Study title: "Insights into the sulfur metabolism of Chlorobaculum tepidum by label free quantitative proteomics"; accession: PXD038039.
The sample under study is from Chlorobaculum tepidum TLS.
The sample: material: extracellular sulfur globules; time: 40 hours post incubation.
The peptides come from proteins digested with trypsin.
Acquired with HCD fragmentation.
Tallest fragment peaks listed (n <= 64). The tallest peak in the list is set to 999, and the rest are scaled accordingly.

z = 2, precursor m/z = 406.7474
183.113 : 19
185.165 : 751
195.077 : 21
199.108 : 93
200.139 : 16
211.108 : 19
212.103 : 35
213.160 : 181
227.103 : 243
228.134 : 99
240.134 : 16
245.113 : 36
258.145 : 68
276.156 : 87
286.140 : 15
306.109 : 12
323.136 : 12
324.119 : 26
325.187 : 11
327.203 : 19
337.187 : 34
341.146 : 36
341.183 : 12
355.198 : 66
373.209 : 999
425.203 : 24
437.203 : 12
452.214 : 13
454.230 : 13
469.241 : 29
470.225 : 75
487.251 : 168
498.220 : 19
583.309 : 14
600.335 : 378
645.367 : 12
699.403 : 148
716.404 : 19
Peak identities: 276.156 -> y2 | 373.209 -> y3 | 487.251 -> y4 | 600.335 -> y5 | 699.403 -> y6 | 213.160 -> b2 | 258.145 -> y2-H2O | 355.198 -> y3-H2O | 469.241 -> y4-H2O | 470.225 -> y4-NH3 | 583.309 -> y5-NH3 | 185.165 -> a2 | 199.108 -> PE-CO internal | 200.139 -> LN-CO internal | 212.103 -> NP internal | 227.103 -> PE internal | 228.134 -> LN internal | 323.136 -> NPE-H2O internal | 325.187 -> LNP internal | 327.203 -> VLN internal | 341.146 -> NPE internal | 454.230 -> LNPE internal
Peptide matches: {"LVLNPEK": 0.99}
Elemental formula: C37H65N9O11 | Monoisotopic mass: 811.4804 Da | Error: -0.1 ppm | Bond coverage: 5 of 6